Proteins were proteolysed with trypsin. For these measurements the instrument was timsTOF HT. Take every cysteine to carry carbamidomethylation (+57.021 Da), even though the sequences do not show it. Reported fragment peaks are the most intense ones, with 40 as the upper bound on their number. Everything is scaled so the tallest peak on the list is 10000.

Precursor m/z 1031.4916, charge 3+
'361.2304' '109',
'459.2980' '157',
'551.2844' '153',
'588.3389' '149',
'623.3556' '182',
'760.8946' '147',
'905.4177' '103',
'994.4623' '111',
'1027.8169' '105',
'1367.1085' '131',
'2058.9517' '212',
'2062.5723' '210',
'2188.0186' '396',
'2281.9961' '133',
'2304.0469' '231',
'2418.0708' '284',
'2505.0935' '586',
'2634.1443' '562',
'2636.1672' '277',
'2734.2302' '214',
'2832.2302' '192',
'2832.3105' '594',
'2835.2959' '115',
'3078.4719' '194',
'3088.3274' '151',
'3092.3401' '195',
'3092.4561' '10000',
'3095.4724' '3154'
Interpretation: LFVVESDDPDYYEKPFNPDGITPGSYK
Confidence in the match: 0.90
Close rivals: none found
Modifications: none | Chemical formula: C143H202N30O47 | Precursor mass error: +6.2 ppm | Matched intensity: 71% | Backbone bonds with an ion: 9 of 26 | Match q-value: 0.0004 | Protein: Uncharacterized protein (A0A6M4B9T0) | Position in protein: 185-211 | Specificity: one end was not made by the enzyme
Explained peaks:
- b4, 459.30
- y5, 551.28
- b5, 588.34
- y14^2+, 760.89
- b8, 905.42
- y24^2+, 1367.11
- b17, 2058.95
- y19, 2188.02
- y21, 2418.07
- y22, 2505.09
- y23, 2634.14
- y25, 2832.31
- prec, 3092.46